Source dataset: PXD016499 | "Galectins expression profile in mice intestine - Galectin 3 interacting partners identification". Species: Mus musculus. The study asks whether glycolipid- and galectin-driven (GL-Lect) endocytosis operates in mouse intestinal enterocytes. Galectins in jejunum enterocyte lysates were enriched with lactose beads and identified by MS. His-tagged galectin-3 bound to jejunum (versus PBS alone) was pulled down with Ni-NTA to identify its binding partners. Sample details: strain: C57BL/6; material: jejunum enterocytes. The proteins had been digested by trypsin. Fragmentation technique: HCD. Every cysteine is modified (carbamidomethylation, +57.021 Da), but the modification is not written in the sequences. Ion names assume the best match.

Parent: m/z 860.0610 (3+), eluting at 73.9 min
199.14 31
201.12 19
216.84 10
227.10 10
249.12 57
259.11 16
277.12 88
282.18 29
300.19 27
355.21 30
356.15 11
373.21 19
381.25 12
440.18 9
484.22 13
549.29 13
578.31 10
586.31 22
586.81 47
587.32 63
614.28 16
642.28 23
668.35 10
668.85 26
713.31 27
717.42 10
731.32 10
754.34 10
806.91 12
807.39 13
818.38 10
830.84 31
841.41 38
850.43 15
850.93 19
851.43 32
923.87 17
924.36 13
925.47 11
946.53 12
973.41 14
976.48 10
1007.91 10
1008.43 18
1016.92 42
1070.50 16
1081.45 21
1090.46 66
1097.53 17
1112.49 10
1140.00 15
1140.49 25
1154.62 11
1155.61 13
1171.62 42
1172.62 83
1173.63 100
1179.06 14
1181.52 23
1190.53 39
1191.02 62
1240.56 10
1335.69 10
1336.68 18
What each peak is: 199.14 -> b2+; 201.12 -> y2-NH3+; 282.18 -> b3-H2O+; 300.19 -> b3+; 355.21 -> y3+; 381.25 -> b4-H2O+; 549.29 -> y5+; 830.84 -> y14++; 923.87 -> y16++; 973.41 -> y17++; 1007.91 -> y18-H2O++; 1016.92 -> y18++; 1081.45 -> y19-H2O++; 1090.46 -> y19++; 1112.49 -> b20++; 1140.00 -> y20++; 1140.49 -> y20++ M+1; 1181.52 -> y21-H2O++; 1190.53 -> y21++; 1191.02 -> y21++ M+1
Match: VVTVFSVADGYSENNVFYGHHAK with a calcium ion in place of two protons (+37.947 Da); the site is not settled
Match confidence: tentative
Precursor neutral mass: 2577.161 Da